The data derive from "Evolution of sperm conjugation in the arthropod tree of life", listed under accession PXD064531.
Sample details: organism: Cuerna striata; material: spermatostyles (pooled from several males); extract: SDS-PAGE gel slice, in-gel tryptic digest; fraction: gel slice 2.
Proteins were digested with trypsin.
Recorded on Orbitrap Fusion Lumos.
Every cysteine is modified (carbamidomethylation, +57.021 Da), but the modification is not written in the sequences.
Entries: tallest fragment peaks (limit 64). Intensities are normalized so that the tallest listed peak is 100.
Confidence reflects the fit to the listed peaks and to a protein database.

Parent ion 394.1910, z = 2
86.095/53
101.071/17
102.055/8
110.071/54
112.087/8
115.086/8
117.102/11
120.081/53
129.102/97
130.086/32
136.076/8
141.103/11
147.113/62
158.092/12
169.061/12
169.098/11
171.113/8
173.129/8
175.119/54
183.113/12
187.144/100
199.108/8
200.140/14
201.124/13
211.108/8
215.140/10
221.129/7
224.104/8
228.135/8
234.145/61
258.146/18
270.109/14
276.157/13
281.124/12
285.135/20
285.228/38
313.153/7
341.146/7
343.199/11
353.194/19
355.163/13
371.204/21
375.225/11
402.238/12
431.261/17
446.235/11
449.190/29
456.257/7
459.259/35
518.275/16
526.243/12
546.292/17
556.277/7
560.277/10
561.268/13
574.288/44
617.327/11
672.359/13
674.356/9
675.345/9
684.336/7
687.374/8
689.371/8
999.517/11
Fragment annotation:
101.071	imm Q
110.071	imm H
120.081	imm F
129.102	y1-H2O+
130.086	y1-NH3+
147.113	y1+
169.061	b2+
234.145	y2+
270.109	b3+
353.194	y3-H2O+
371.204	y3+
518.275	y4+
Likeliest peptide: (pyro)-QGTFHSK
Confidence in the match: 0.99
PTMs: cyclisation to pyroglutamate on the N-terminus; Formula: C35H50N10O11; Calculated mass: 786.3661 Da; Precursor mass error: +1.8 ppm; Explained intensity: 36%; Protein match: CoA-binding domain-containing protein (g.8941, A0A1B6EQS4); Residues: 49-55
Another precursor seems to contribute: TLDGPASK (2+, m/z 394.71): b2+ 215.140, y4+ 402.238, y5+ 459.259, y6+ 574.288, y7+ 687.374